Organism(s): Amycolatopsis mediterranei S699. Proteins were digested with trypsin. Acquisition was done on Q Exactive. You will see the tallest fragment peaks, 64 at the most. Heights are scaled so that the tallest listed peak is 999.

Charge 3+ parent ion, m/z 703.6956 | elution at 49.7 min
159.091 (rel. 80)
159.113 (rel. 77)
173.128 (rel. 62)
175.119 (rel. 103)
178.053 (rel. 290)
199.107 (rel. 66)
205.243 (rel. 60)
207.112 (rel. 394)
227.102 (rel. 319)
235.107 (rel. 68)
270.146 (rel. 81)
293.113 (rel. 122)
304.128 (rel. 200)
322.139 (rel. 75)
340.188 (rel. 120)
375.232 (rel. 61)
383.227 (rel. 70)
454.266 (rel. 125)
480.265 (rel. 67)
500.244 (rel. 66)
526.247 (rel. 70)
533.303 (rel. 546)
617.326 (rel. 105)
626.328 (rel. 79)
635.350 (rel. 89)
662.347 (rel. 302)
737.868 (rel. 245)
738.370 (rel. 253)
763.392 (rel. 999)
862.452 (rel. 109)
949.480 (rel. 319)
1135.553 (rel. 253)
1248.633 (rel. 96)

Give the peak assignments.
y1 at 175.119, y3 at 375.232, y5 at 533.303, y6 at 662.347, y7 at 763.392, y8 at 862.452, y9 at 949.480, y11 at 1135.553, y12 at 1248.633, y14^2+ at 737.868, b2 at 235.107, b3 at 322.139, b3-18 at 304.128, b6-18 at 617.326, a2 at 207.112, int. PE-28 at 199.107, int. PE at 227.102, int. LPE at 340.188, int. PELGE at 526.247, y14^2+ isotope at 738.370

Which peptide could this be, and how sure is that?
AYSVTLPELGESVTEGTVTR (prob. 0.99)

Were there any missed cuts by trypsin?
Zero.

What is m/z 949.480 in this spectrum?
The annotation at m/z 949.480 is y9, which stands for the last 9 residues (SVTEGTVTR), charge 1+.

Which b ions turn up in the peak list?
b2 and b3.

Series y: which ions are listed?
y1, y3, y5, y6, y7, y8, y9, y11, y12 and y14.